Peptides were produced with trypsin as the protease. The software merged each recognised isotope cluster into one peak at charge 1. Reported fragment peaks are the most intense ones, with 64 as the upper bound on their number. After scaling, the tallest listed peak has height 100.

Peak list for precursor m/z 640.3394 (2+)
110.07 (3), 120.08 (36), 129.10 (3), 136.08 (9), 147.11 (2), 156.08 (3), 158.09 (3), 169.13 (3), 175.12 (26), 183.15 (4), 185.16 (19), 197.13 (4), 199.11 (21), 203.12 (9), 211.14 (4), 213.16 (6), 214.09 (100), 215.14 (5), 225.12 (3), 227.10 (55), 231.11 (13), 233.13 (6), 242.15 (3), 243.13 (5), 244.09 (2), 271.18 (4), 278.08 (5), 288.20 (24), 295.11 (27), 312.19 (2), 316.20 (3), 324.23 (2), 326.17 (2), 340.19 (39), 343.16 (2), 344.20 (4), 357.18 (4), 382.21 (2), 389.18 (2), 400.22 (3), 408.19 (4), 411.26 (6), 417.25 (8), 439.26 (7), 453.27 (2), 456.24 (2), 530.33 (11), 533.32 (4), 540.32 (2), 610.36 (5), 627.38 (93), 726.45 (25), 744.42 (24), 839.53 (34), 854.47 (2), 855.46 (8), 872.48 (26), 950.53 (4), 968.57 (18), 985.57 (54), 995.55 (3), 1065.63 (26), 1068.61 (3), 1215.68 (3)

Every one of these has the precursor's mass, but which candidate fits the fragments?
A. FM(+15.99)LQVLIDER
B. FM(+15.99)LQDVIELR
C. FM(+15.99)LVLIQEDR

The answer is B. Number of matched b and y ions: 6 for A, 9 for B and 5 for C.

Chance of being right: 99%
Ions assigned:
imm(F): 120.08
y1-NH3: 158.09
y1: 175.12
b2-CH4SO: 231.11
y2-NH3: 271.18
y2: 288.20
b2: 295.11
int. QDV: 343.16
b3-CH4SO: 344.20
int. LQD: 357.18
int. M(+15.99)LQ: 389.18
y3-NH3: 400.22
b3: 408.19
y3: 417.25
int. LQDV: 456.24
y4: 530.33
y6: 744.42
y7-H2O: 854.47
y7-NH3: 855.46
y7: 872.48
y8: 985.57
y9-CH4SO: 1068.61